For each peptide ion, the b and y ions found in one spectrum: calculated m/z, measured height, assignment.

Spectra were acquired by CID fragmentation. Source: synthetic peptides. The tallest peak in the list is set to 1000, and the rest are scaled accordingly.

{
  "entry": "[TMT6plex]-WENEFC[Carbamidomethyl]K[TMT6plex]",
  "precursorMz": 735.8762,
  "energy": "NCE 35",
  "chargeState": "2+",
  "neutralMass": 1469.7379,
  "peak_list": [[926.460, 1000, "y5"], [683.375, 850, "y3"], [545.292, 710, "b2"], [1055.503, 680, "y6"], [788.378, 600, "b4"], [536.306, 360, "y2"], [416.250, 310, "b1"], [659.335, 300, "b3"], [935.446, 230, "b5"], [812.417, 220, "y4"], [376.276, 190, "y1"], [1095.477, 180, "b6"]]
}

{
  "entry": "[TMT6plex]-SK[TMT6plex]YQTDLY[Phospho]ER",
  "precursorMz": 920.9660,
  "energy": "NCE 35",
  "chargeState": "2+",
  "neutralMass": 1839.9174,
  "peak_list": [[1181.657, 1000, "b6"], [660.275, 860, "y4"], [591.332, 180, "b6²⁺"], [965.582, 140, "b4"], [674.460, 130, "b2"], [833.910, 130, "b9²⁺"], [1167.472, 130, "y8"], [1666.813, 120, "b9"], [837.523, 110, "b3"], [876.350, 110, "y6"], [775.302, 80, "y5"], [1294.741, 80, "b7"], [1066.630, 70, "b5"], [547.191, 60, "y3"], [647.874, 60, "b7²⁺"], [762.868, 60, "y9²⁺"], [769.389, 40, "b8²⁺"], [1524.730, 20, "y9"], [1537.770, 20, "b8"], [304.162, 10, "y2"]]
}

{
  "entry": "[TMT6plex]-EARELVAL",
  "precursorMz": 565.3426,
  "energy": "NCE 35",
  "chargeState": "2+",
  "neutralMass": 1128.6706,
  "peak_list": [[499.795, 1000, "b7²⁺"], [464.277, 690, "b6²⁺"], [414.742, 370, "b5²⁺"], [771.472, 330, "y7"], [358.200, 320, "b4²⁺"], [359.213, 210, "b1"], [927.546, 150, "b6"], [415.292, 120, "y4"], [544.334, 110, "y5"], [203.139, 80, "y2"], [828.478, 80, "b5"], [430.250, 60, "b2"], [998.583, 60, "b7"], [700.435, 50, "y6"], [302.207, 40, "y3"], [586.351, 40, "b3"], [715.394, 30, "b4"]]
}

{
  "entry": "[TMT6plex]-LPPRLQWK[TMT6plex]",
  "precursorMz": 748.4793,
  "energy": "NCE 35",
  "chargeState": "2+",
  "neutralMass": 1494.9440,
  "peak_list": [[1153.704, 1000, "y7"], [577.356, 625, "y7²⁺"], [343.254, 339, "b1"], [376.276, 143, "y1"], [803.498, 107, "y4"], [562.355, 89, "y2"], [560.845, 71, "b7²⁺"], [1120.683, 71, "b7"], [690.414, 54, "y3"], [934.604, 54, "b6"], [1056.652, 54, "y6"], [528.829, 36, "y6²⁺"], [693.461, 36, "b4"], [959.599, 18, "y5"]]
}

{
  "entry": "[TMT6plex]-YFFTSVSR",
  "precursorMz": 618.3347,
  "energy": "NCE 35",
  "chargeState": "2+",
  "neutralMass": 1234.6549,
  "peak_list": [[843.436, 1000, "y7"], [1061.551, 590, "b7"], [875.450, 520, "b5"], [393.234, 480, "b1"], [540.302, 440, "b2"], [974.518, 430, "b6"], [696.367, 420, "y6"], [788.418, 310, "b4"], [687.370, 290, "b3"], [549.299, 180, "y5"], [448.251, 120, "y4"], [175.119, 80, "y1"], [361.219, 50, "y3"], [262.151, 40, "y2"]]
}

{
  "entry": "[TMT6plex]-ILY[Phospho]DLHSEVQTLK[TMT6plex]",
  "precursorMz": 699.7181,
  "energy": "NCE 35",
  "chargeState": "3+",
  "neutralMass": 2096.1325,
  "peak_list": [[690.344, 1000, "b9²⁺"], [640.810, 970, "b8²⁺"], [814.395, 800, "b4"], [376.276, 670, "y1"], [642.380, 670, "y9²⁺"], [754.373, 650, "b10²⁺"], [590.407, 600, "y3"], [718.466, 600, "y4"], [532.773, 590, "b6²⁺"], [489.360, 440, "y2"], [927.479, 420, "b5"], [576.289, 340, "b7²⁺"], [817.534, 340, "y5"], [1033.609, 320, "y7"], [585.838, 230, "y8²⁺"], [343.254, 220, "b1"], [946.577, 180, "y6"], [877.950, 100, "y12²⁺"], [456.338, 90, "b2"], [1064.538, 90, "b6"], [861.439, 80, "b12²⁺"], [473.792, 70, "y6²⁺"], [804.897, 70, "b11²⁺"], [1170.668, 50, "y8"], [821.408, 40, "y11²⁺"], [359.737, 30, "y4²⁺"], [517.308, 30, "y7²⁺"], [245.184, 20, "y2²⁺"], [409.271, 10, "y5²⁺"], [699.368, 10, "b3"], [1151.570, 10, "b7"], [1283.752, 10, "y9"]]
}

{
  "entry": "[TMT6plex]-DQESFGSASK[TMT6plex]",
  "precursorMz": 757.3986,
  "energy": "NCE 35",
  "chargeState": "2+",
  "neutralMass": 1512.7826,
  "peak_list": [[1169.600, 1000, "y9"], [345.197, 880, "b1"], [912.499, 470, "y7"], [602.298, 450, "b3"], [376.276, 360, "y1"], [678.398, 340, "y5"], [825.467, 270, "y6"], [689.330, 220, "b4"], [980.452, 200, "b7"], [463.308, 190, "y2"], [621.377, 140, "y4"], [1051.489, 120, "b8"], [473.256, 110, "b2"], [836.399, 110, "b5"], [893.420, 100, "b6"], [1041.541, 100, "y8"], [1138.521, 80, "b9"], [534.345, 70, "y3"], [456.753, 30, "y7²⁺"], [585.304, 30, "y9²⁺"], [339.703, 10, "y5²⁺"], [413.237, 10, "y6²⁺"], [521.274, 10, "y8²⁺"]]
}

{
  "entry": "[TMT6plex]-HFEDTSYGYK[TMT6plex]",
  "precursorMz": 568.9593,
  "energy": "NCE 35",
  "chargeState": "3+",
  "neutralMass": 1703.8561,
  "peak_list": [[596.361, 1000, "y3"], [583.769, 730, "b8²⁺"], [539.339, 510, "y2"], [376.276, 480, "y1"], [473.727, 380, "b6²⁺"], [665.301, 370, "b9²⁺"], [555.259, 240, "b7²⁺"], [759.424, 210, "y4"], [380.216, 180, "y4²⁺"], [430.211, 140, "b5²⁺"], [946.447, 120, "b6"], [379.687, 60, "b4²⁺"], [947.504, 60, "y6"], [859.415, 50, "b5"], [758.367, 40, "b4"], [423.732, 30, "y5²⁺"], [643.340, 30, "b3"], [846.456, 30, "y5"], [270.173, 20, "y2²⁺"], [514.298, 20, "b2"], [1166.532, 20, "b8"], [322.174, 10, "b3²⁺"], [367.229, 10, "b1"], [669.824, 10, "y9²⁺"]]
}

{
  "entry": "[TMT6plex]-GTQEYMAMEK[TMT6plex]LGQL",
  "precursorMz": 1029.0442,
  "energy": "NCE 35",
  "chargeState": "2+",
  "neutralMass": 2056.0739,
  "peak_list": [[963.497, 1000, "b13²⁺"], [870.957, 560, "b11²⁺"], [1010.481, 480, "b7"], [899.468, 380, "b12²⁺"], [814.415, 370, "b10²⁺"], [939.444, 230, "b6"], [916.567, 210, "y6"], [787.524, 200, "y5"], [645.341, 180, "b4"], [808.404, 180, "b5"], [1270.565, 180, "b9"], [1118.644, 160, "y8"], [1412.748, 150, "y10"], [1141.522, 130, "b8"], [1249.685, 100, "y9"], [1047.607, 90, "y7"], [516.298, 50, "b3"], [1541.791, 40, "y11"], [885.952, 30, "y13²⁺"], [1770.897, 30, "y13"], [388.239, 20, "b2"], [1627.822, 20, "b10"], [559.826, 10, "y8²⁺"], [625.346, 10, "y9²⁺"], [771.399, 10, "y11²⁺"], [1669.849, 10, "y12"]]
}

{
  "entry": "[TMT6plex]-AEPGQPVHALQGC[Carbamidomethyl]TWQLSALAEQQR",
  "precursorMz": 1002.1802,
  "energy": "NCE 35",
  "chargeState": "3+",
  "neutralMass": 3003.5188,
  "peak_list": [[902.469, 1000, "y8"], [908.504, 960, "b7"], [1052.036, 950, "b17²⁺"], [712.383, 860, "b5"], [523.285, 720, "b8²⁺"], [1187.612, 710, "b20²⁺"], [679.375, 660, "b11²⁺"], [1015.553, 660, "y9"], [1143.612, 550, "y10"], [631.316, 520, "y5"], [1288.145, 490, "y23²⁺"], [558.804, 480, "b9²⁺"], [1647.791, 470, "y14"], [815.437, 440, "y7"], [1223.131, 440, "b21²⁺"], [1329.691, 430, "y11"], [430.250, 410, "b2"], [744.400, 400, "y6"], [1045.563, 320, "b8"], [1095.552, 320, "b18²⁺"], [615.346, 290, "b10²⁺"], [560.279, 270, "y4"], [931.464, 250, "b15²⁺"], [1430.739, 250, "y12"], [787.901, 240, "b13²⁺"], [838.425, 230, "b14²⁺"], [1049.018, 230, "y18²⁺"], [1116.600, 210, "b9"], [1415.711, 210, "b24²⁺"], [431.236, 200, "y3"], [1229.684, 190, "b10"], [1775.849, 180, "y15"], [707.886, 170, "b12²⁺"], [1131.070, 160, "b19²⁺"], [1351.682, 150, "b23²⁺"], [1147.079, 130, "y20²⁺"], [1590.769, 130, "y13"], [1888.933, 130, "y16"], [1357.743, 110, "b11"], [584.324, 90, "b4"], [1959.971, 90, "y17"], [1352.667, 80, "y24²⁺"], [809.435, 70, "b6"], [824.399, 60, "y14²⁺"], [980.489, 60, "y17²⁺"], [888.428, 50, "y15²⁺"], [1414.764, 50, "b12"], [301.207, 40, "b1"], [665.349, 30, "y11²⁺"], [303.178, 20, "y2"], [527.303, 20, "b3"], [715.873, 20, "y12²⁺"], [944.970, 20, "y16²⁺"], [1239.619, 20, "y22²⁺"], [1574.795, 20, "b13"], [451.738, 10, "y8²⁺"], [572.309, 10, "y10²⁺"], [1098.553, 10, "y19²⁺"], [1675.842, 10, "b14"]]
}

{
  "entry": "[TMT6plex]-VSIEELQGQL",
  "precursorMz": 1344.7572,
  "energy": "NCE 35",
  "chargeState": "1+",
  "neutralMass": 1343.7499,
  "peak_list": [[1213.663, 1000, "b9"], [1028.583, 980, "b7"], [787.440, 660, "b5"], [900.524, 630, "b6"], [1085.604, 340, "b8"], [658.397, 300, "b4"], [529.355, 80, "b3"], [416.271, 50, "b2"], [1016.526, 10, "y9"]]
}

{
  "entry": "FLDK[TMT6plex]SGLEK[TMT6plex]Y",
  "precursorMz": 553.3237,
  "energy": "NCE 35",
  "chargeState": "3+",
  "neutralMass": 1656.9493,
  "peak_list": [[668.382, 1000, "y3"], [539.339, 790, "y2"], [699.406, 632, "y8²⁺"], [495.795, 579, "b7²⁺"], [376.187, 263, "b3"], [439.253, 211, "b6²⁺"], [463.263, 211, "y6²⁺"], [781.466, 211, "y4"], [838.487, 211, "y5"], [367.226, 184, "b4²⁺"], [641.892, 132, "y7²⁺"], [925.519, 132, "y6"], [261.160, 105, "b2"], [410.742, 105, "b5²⁺"], [560.316, 105, "b8²⁺"], [733.445, 105, "b4"], [877.498, 105, "b6"], [391.237, 53, "y4²⁺"], [738.945, 53, "b9²⁺"], [820.477, 53, "b5"], [182.081, 26, "y1"]]
}

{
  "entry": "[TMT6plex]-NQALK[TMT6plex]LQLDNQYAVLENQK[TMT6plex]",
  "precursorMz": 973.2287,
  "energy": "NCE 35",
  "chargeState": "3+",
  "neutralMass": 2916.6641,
  "peak_list": [[741.956, 1000, "b9²⁺"], [944.538, 571, "b12²⁺"], [1029.591, 571, "b14²⁺"], [863.007, 510, "b11²⁺"], [860.504, 408, "y5"], [980.057, 388, "b13²⁺"], [1030.609, 367, "y7"], [627.900, 286, "b7²⁺"], [747.420, 286, "y4"], [1086.133, 265, "b15²⁺"], [618.377, 245, "y3"], [1150.654, 204, "b16²⁺"], [376.276, 184, "y1"], [959.572, 184, "y6"], [798.977, 163, "b10²⁺"], [1193.673, 163, "y8"], [1435.774, 163, "y10"], [684.442, 122, "b8²⁺"], [563.871, 102, "b6²⁺"], [507.329, 82, "b5²⁺"], [953.018, 82, "y14²⁺"], [1207.676, 82, "b17²⁺"], [1271.705, 82, "b18²⁺"], [472.272, 61, "b2"], [543.309, 61, "b3"], [656.393, 61, "b4"], [1013.651, 61, "b5"], [1131.646, 61, "y15²⁺"], [1188.189, 61, "y16²⁺"], [1223.707, 61, "y17²⁺"], [1254.793, 61, "b7"], [1321.731, 61, "y9"], [344.213, 41, "b1"], [504.334, 41, "y2"], [661.369, 41, "y9²⁺"], [832.446, 41, "y12²⁺"], [1126.735, 41, "b6"], [1367.877, 41, "b8"], [1482.904, 41, "b9"], [1550.801, 41, "y11"], [1791.944, 41, "y13"], [718.391, 20, "y10²⁺"], [1287.736, 20, "y18²⁺"], [1663.885, 20, "y12"]]
}

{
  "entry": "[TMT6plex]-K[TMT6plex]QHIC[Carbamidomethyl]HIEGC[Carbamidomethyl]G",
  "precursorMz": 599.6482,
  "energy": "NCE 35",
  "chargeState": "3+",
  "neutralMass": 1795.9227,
  "peak_list": [[631.863, 1000, "b6²⁺"], [752.927, 688, "b8²⁺"], [688.405, 635, "b7²⁺"], [563.334, 323, "b5²⁺"], [781.437, 323, "b9²⁺"], [422.134, 281, "y4"], [483.318, 135, "b4²⁺"], [426.776, 115, "b3²⁺"], [587.428, 104, "b1"], [535.218, 94, "y5"], [236.070, 62, "y2"], [293.091, 42, "y3"], [672.277, 42, "y6"], [832.308, 31, "y7"], [294.218, 21, "b1²⁺"], [358.247, 21, "b2²⁺"], [715.487, 21, "b2"], [852.546, 21, "b3"], [965.630, 21, "b4"], [473.199, 10, "y8²⁺"], [945.392, 10, "y8"]]
}